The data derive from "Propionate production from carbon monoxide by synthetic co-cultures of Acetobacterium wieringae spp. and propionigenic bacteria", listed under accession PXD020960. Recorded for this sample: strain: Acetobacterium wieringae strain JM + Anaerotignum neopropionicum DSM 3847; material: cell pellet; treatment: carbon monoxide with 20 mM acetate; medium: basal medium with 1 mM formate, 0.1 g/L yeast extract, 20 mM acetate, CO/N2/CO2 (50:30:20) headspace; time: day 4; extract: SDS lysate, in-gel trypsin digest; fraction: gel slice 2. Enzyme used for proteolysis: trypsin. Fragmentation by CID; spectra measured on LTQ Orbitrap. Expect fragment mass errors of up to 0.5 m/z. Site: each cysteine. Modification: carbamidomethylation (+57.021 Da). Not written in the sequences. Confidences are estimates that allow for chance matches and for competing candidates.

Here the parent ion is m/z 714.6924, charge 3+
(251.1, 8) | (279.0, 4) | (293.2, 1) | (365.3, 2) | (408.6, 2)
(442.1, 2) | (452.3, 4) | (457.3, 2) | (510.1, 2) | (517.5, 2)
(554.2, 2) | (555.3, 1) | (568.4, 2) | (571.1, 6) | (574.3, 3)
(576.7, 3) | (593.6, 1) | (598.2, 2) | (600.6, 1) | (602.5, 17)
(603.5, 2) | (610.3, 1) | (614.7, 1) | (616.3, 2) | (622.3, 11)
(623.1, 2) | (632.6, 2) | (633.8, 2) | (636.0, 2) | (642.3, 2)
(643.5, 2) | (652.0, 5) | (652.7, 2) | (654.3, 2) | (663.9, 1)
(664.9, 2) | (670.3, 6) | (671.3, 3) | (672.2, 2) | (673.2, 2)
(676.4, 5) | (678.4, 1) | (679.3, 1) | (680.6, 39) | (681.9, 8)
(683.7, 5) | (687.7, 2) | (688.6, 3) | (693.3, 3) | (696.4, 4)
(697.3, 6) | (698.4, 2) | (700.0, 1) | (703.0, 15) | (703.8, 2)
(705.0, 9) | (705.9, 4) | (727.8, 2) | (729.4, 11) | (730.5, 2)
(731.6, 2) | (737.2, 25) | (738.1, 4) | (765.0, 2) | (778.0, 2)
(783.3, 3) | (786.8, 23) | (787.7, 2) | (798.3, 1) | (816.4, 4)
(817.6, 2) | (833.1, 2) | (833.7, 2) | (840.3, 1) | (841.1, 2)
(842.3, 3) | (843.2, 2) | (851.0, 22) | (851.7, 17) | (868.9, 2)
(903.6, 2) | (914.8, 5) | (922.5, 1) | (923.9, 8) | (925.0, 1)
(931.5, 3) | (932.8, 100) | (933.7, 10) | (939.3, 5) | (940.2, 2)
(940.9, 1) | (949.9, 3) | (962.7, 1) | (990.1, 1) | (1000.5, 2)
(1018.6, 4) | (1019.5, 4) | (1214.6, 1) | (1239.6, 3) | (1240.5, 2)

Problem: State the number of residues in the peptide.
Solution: A total of 19 residues.

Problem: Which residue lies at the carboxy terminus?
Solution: Lysine (K).

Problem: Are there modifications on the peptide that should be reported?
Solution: Modifications to report: none.

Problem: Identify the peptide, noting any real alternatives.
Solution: DYYEVLGVGKDSSPDEIKK
Reliability: very high
Also possible: none found

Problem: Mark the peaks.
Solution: 729.4 -> y6; 365.3 -> y6²⁺; 816.4 -> y7; 452.3 -> y8²⁺; 1018.6 -> y9; 602.5 -> y11²⁺; 652.0 -> y12²⁺; 680.6 -> y13²⁺; 737.2 -> y14²⁺; 786.8 -> y15²⁺; 851.0 -> y16²⁺; 932.8 -> y17²⁺; 622.3 -> y17³⁺; 279.0 -> b2; 571.1 -> b4; 670.3 -> b5; 783.3 -> b6; 939.3 -> b8; 1239.6 -> b11; 251.1 -> a2; 730.5 -> y6 13C; 817.6 -> y7 13C; 940.2 -> b8 13C; 1240.5 -> b11 13C